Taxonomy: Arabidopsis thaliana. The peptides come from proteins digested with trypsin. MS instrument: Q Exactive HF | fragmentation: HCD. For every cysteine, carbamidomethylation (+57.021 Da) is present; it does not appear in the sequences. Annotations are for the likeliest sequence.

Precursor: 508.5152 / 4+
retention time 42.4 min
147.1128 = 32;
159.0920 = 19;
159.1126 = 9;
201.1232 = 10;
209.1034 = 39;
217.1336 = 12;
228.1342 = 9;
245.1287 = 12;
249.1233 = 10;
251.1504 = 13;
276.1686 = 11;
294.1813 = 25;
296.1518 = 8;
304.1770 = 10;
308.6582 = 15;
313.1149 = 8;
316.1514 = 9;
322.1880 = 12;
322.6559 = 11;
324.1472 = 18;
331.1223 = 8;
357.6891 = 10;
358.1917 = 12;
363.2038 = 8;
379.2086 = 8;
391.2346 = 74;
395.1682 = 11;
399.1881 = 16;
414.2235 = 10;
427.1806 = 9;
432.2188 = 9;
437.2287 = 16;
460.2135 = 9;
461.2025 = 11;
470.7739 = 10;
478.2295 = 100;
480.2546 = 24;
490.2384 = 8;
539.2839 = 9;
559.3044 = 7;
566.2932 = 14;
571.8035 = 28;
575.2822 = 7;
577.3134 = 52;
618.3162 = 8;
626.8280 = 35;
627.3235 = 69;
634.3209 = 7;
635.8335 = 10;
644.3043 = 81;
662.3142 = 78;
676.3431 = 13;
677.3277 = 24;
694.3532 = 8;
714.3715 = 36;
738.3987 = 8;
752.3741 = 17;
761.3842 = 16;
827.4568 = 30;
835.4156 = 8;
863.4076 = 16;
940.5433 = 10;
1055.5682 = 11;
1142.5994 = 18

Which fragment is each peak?
147.1128 y1 | 159.0920 immonium W | 217.1336 int PF-CO | 228.1342 int VQ | 245.1287 int PF | 251.1504 int LH | 276.1686 b2 | 294.1813 y2 | 296.1518 int HW-CO | 313.1149 int QSD-H2O | 316.1514 int SDI | 322.6559 b6-H2O++ | 324.1472 int HW | 331.1223 int QSD | 357.6891 y5++ | 363.2038 b3 | 391.2346 y3 | 399.1881 int DPSV | 437.2287 int LHW | 461.2025 b4-NH3 | 470.7739 y7++ | 478.2295 b4 | 559.3044 y4-H2O | 571.8035 y9++ | 575.2822 b5 | 577.3134 y4 | 626.8280 y10-H2O++ | 627.3235 y10-NH3++ | 634.3209 a6 | 635.8335 y10++ | 644.3043 b6-H2O | 662.3142 b6 | 714.3715 y5 | 761.3842 b7 | 827.4568 y6 | 940.5433 y7 | 1055.5682 y8 | 1142.5994 y9

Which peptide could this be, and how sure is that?
1. KFSDPSVQSDILHWPFK | 0.99

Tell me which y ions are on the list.
y1, y2, y3, y4, y5, y6, y7, y8, y9 and y10.

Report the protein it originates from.
Heat shock 70 kDa protein 5 (HSP70-5, Q9S9N1), residues 79 to 95; it is shared, with other genes numbering 1.